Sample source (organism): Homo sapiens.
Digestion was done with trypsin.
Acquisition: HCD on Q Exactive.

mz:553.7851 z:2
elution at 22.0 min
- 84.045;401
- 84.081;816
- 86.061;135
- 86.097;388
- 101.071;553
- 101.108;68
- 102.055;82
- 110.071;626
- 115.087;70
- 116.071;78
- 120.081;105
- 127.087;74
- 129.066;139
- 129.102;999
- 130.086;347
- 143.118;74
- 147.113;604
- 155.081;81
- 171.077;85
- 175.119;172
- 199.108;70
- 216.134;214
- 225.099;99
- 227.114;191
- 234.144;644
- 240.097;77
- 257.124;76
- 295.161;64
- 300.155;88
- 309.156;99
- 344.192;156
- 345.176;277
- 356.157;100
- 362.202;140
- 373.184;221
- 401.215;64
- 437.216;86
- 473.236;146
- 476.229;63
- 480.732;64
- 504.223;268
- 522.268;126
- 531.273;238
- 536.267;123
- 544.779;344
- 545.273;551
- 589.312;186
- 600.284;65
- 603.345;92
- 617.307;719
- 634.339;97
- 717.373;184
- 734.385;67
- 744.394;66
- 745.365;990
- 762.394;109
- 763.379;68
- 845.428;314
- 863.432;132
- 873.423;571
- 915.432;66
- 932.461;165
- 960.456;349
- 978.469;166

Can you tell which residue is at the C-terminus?
Residue: lysine (K).

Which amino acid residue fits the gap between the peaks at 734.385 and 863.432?
Difference 129.047, in line with glutamate (E) (residue mass 129.043).

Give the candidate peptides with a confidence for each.
* SREMLQQSK, almost certain, 99%

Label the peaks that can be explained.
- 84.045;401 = imm(E-H2O)
- 84.081;816 = imm(K-NH3)
- 86.061;135 = ?
- 86.097;388 = imm(L/I)
- 101.071;553 = imm(Q)
- 101.108;68 = imm(K)
- 102.055;82 = imm(E)
- 110.071;626 = ?
- 115.087;70 = ?
- 116.071;78 = ?
- 120.081;105 = ?
- 127.087;74 = ?
- 129.066;139 = ?
- 129.102;999 = y1-H2O
- 130.086;347 = y1-NH3
- 143.118;74 = ?
- 147.113;604 = y1
- 155.081;81 = ?
- 171.077;85 = ?
- 175.119;172 = ?
- 199.108;70 = ?
- 216.134;214 = y2-H2O
- 225.099;99 = ?
- 227.114;191 = b2-NH3
- 234.144;644 = y2
- 240.097;77 = ?
- 257.124;76 = internal QQ
- 295.161;64 = ?
- 300.155;88 = b5-H2O 2+
- 309.156;99 = b5 2+
- 344.192;156 = y3-H2O
- 345.176;277 = y3-NH3
- 356.157;100 = b3-NH3
- 362.202;140 = y3
- 373.184;221 = b3
- 401.215;64 = ?
- 437.216;86 = b7 2+
- 473.236;146 = y4-NH3
- 476.229;63 = a4
- 480.732;64 = b8 2+
- 504.223;268 = b4
- 522.268;126 = ?
- 531.273;238 = ?
- 536.267;123 = ?
- 544.779;344 = parent-H2O 2+
- 545.273;551 = parent-NH3 2+
- 589.312;186 = a5
- 600.284;65 = b5-NH3
- 603.345;92 = y5
- 617.307;719 = b5
- 634.339;97 = ?
- 717.373;184 = a6
- 734.385;67 = y6
- 744.394;66 = ?
- 745.365;990 = b6
- 762.394;109 = ?
- 763.379;68 = ?
- 845.428;314 = a7
- 863.432;132 = y7
- 873.423;571 = b7
- 915.432;66 = ?
- 932.461;165 = a8
- 960.456;349 = b8
- 978.469;166 = ?

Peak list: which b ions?
b3, b4, b5, b6, b7 and b8.

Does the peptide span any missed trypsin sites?
1 left uncut: after R2.

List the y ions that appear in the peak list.
y1, y2, y3, y5, y6 and y7.